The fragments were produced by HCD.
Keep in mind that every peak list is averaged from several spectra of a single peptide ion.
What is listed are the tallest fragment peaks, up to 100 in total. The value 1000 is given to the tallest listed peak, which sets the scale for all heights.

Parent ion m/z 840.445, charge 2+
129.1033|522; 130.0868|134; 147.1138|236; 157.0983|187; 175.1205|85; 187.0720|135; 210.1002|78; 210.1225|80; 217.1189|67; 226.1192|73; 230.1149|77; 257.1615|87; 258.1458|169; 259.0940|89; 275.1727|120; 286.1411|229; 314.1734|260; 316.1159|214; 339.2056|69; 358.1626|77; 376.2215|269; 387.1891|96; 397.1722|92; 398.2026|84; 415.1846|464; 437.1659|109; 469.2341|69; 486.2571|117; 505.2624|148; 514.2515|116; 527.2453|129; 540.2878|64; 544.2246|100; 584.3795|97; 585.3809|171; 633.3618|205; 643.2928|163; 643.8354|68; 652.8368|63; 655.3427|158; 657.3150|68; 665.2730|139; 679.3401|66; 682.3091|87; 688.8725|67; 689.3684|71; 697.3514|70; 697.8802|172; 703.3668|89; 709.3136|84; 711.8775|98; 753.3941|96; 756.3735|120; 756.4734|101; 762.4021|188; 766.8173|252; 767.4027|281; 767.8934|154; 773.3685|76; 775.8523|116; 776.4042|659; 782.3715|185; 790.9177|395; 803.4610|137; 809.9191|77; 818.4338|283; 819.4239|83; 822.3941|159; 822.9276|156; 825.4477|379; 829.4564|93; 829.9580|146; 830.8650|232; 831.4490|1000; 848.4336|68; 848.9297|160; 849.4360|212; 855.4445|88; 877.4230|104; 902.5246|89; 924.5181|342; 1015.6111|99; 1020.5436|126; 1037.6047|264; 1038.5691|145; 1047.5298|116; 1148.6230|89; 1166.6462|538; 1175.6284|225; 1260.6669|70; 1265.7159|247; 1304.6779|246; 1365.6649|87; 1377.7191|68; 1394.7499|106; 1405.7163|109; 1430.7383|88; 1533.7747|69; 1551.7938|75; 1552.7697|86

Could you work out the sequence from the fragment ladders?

The precursor ion (m/z 840.445, charge 2+) has a neutral mass of 1678.875 Da.

From a start of water plus a proton (19.018), the y ions read from the C-terminal end:
y1 147.1138: +128.0960 = K
y2 275.1727: +128.0589 = Q
y3 376.2215: +101.0488 = T
y4 505.2624: +129.0409 = E
y5 633.3618: +128.0994 = K
y7 803.4610: +170.0992 = possibly A + V, or G + L/I (order not shown)
y8 902.5246: +99.0636 = V
y9 1015.6111: +113.0865 = L/I
y10 1166.6462: +151.0351 = E(+21.98)
y11 1265.7159: +99.0697 = V
y12 1394.7499: +129.0340 = E
Interval from the last y ion to the full peptide (MH+): 285.13 = possibly E + R, or V + W (order not shown)

b series | from N-terminus | start H+ (1.007):
b ion 157.0983: +156.0910 = possibly R, or G + V (order not shown)
b ion 286.1411: +129.0428 = E
b ion 415.1846: +129.0435 = E
b ion 514.2515: +99.0669 = V
b ion 665.2730: +151.0215 = E(+21.98)
b ion 877.4230: +212.1500 = possibly L/I + V (order not shown)
b ion 1047.5298: +170.1068 = possibly A + V, or G + L/I (order not shown)
b ion 1175.6284: +128.0986 = K
b ion 1304.6779: +129.0495 = E
b ion 1405.7163: +101.0384 = T
b ion 1533.7747: +128.0584 = Q
Gap from the last b ion to MH+ - H2O: 128.10 = K

So far the sequence reads <gap 156.0910>EEVE(+21.98)LV<gap 170.1068>KETQK, with masses in place of the unread parts. Mass does not tell L from I, so L stands for either.

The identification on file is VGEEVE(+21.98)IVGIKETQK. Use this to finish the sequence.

VG accounts for the 156.0910 gap (calc. 156.090).
GI accounts for the 170.1068 gap (calc. 170.106).
Calculated mass 1678.875 Da; observed 1678.875 Da.

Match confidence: secure, 99%
Fragment annotation: 129.1033 = a2+, 130.0868 = y1-NH3+, 147.1138 = y1+, 157.0983 = b2+, 187.0720 = GE internal, 230.1149 = TQ internal, 257.1615 = y2-H2O+, 258.1458 = a3+, 259.0940 = EE internal, 275.1727 = y2+, 286.1411 = b3+, 316.1159 = GEE internal, 358.1626 = EEV internal, 376.2215 = y3+, 387.1891 = a4+, 397.1722 = b4-H2O+, 415.1846 = b4+, 486.2571 = a5+, 505.2624 = y4+, 514.2515 = b5+, 633.3618 = y5+, 643.8354 = b12-H2O++, 652.8368 = b12++, 665.2730 = b6+, 688.8725 = y12-H2O++, 689.3684 = y12-NH3++, 697.8802 = y12++, 703.3668 = b13++, 753.3941 = y13-H2O++, 762.4021 = y13++, 767.4027 = b14++, 767.8934 = b14++ iso1, 790.9177 = y14++, 803.4610 = y7+, 831.4490 = parent-H2O++, 849.4360 = a8+, 877.4230 = b8+, 902.5246 = y8+, 1015.6111 = y9+, 1047.5298 = b10+, 1148.6230 = y10-H2O+, 1166.6462 = y10+, 1175.6284 = b11+, 1265.7159 = y11+, 1304.6779 = b12+, 1377.7191 = y12-NH3+, 1394.7499 = y12+, 1405.7163 = b13+, 1533.7747 = b14+